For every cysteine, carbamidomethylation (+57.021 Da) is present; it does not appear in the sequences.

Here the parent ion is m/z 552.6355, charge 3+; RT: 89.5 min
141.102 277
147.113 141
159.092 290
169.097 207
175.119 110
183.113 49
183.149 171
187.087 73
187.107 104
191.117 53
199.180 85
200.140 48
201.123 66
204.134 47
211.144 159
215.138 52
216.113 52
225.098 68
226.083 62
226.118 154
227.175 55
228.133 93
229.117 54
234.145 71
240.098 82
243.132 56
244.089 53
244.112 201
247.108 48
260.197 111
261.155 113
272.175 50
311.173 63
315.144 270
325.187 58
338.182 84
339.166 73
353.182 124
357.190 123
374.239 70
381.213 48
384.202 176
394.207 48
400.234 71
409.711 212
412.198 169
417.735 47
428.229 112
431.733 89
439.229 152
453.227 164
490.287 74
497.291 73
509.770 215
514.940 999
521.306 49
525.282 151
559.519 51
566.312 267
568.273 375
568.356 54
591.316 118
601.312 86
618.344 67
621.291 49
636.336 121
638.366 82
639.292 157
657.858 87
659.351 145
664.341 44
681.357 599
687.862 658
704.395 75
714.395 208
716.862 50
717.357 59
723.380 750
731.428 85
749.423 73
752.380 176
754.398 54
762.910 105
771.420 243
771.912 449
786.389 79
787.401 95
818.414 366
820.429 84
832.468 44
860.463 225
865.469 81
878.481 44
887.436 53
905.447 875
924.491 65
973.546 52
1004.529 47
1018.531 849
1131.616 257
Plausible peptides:
1. LPAGWILSHLETYR (0.99)
Modifications: none | Calculated mass: 1654.8831 Da | Mass error: +0.9 ppm | From protein: Cytochrome c oxidase subunit 8A, mitochondrial (COX8A, P10176) | Species: Homo sapiens | Measured neutral mass: 1654.885 Da | Stretches of unproven order: none
What each peak is:
int(PA-CO)	141.102
W immonium	159.092
int(PA)	169.097
y1+	175.119
int(LS-H2O)	183.113
a2+	183.149
int(IL-CO)	199.180
int(LS)	201.123
b2+	211.144
int(LE-CO)	215.138
int(SH)	225.098
int(PAG)	226.118
int(IL)	227.175
int(LE)	243.132
int(AGW)	315.144
y2+	338.182
int(GWI)	357.190
y6++	409.711
int(PAGW)	412.198
int(AGWI)	428.229
y3+	439.229
y7++	453.227
a5+	497.291
y8++	509.770
y13+++	514.940
b5+	525.282
y9++	566.312
y4+	568.273
b6+	638.366
y10++	659.351
y5+	681.357
y11++	687.862
y12++	723.380
y13++	771.912
y6+	818.414
y7-H2O+	887.436
y7+	905.447
y8+	1018.531
y9+	1131.616

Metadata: The sample originates from Homo sapiens. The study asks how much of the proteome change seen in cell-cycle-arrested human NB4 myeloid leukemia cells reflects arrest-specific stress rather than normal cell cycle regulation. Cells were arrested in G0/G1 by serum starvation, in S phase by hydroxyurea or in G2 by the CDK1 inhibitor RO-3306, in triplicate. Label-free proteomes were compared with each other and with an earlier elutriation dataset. Recorded for this sample: strain: NB4; material: cells; medium: RPMI-1640; method: label-free nanoLC-MS/MS, Q Exactive, Top10 HCD. Fragmentation type: HCD.